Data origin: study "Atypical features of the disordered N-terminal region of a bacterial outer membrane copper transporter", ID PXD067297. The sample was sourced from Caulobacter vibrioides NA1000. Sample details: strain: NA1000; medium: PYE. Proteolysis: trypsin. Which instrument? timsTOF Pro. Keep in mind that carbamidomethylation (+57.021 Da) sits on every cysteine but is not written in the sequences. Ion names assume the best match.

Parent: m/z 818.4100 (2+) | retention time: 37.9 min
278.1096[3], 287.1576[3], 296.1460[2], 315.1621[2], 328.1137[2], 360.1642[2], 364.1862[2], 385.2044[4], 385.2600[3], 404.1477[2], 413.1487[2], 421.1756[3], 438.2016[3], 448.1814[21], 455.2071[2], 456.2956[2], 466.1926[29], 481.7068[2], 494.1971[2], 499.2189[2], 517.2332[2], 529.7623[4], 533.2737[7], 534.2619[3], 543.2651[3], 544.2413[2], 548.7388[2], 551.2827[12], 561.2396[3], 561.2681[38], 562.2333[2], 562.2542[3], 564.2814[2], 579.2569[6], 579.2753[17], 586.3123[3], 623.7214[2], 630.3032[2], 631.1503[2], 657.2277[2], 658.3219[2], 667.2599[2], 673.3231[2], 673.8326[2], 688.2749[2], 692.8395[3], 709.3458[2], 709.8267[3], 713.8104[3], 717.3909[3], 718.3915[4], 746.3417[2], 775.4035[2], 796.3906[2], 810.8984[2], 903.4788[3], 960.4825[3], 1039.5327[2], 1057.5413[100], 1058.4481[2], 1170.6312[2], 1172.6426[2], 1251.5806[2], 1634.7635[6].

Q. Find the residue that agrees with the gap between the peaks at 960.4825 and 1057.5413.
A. The spacing comes out at 97.0588. That corresponds to proline (P), residue mass 97.0528.

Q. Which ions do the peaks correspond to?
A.
  385.26 y3 +PIR
  456.30 y4 +A
  717.39 y7 +SSS
  903.48 y8 +W
  960.48 y9 +G
  1057.54 y10 +P
  1170.63 y11 +L
  466.19 b4
  579.28 b5 +L
  1251.58 b12
  1039.53 y10-18
  448.18 b4-18
  561.27 b5-18
  562.25 b5-17
  658.32 b6-18
  438.20 a4
  551.28 a5

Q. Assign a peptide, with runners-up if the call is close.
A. SYNTLPGWSSSAPIR
Chance of being right: 99%

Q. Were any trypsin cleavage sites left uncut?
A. There are none.

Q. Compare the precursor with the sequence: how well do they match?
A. Against the calculated m/z of 818.4099, the error is +0.1 ppm.

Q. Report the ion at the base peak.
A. Assignment for m/z 1057.5413: y10, i.e. the last 10 residues (PGWSSSAPIR), charge 1+.